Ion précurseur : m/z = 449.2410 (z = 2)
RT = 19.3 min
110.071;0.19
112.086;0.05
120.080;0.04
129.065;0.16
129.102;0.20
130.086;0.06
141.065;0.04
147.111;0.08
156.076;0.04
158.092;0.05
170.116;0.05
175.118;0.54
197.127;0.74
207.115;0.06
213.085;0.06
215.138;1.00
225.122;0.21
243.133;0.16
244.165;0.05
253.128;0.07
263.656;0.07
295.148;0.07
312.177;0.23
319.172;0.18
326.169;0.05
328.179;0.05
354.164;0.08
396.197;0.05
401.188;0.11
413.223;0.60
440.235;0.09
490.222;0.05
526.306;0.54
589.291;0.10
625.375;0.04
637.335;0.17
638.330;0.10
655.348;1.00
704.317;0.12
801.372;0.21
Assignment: EIELTHR
Posterior probability: 0.99
Other possibilities: none
Theoretical neutral mass: 896.4716 Da
Share of listed intensity explained: 69%
Backbone bonds with an ion: 5 of 6
From protein: U4/U6 small nuclear ribonucleoprotein Prp3 (PRPF3, O43395)
Location: 271-277
Neutral mass: 896.467 Da
Ion assignments:
m/z 175.118: y1
m/z 312.177: y2
m/z 413.223: y3
m/z 526.306: y4
m/z 263.656: y4++
m/z 655.348: y5
m/z 328.179: y5++
m/z 243.133: b2
m/z 158.092: y1-NH3
m/z 295.148: y2-NH3
m/z 396.197: y3-NH3
m/z 637.335: y5-H2O
m/z 319.172: y5-H2O++
m/z 225.122: b2-H2O
m/z 354.164: b3-H2O
m/z 215.138: a2
m/z 440.235: p-H2O++
m/z 110.071: imm. H
m/z 112.086: imm. R-NH3

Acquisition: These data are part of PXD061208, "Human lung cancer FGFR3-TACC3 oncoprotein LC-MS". This one is from Homo sapiens. The sample: strain: A549; material: cell lysate immunoprecipitate; extract: anti-FLAG immunoprecipitation. The proteins had been digested by trypsin. The instrument was Orbitrap Exploris 480, and the fragmentation method was HCD.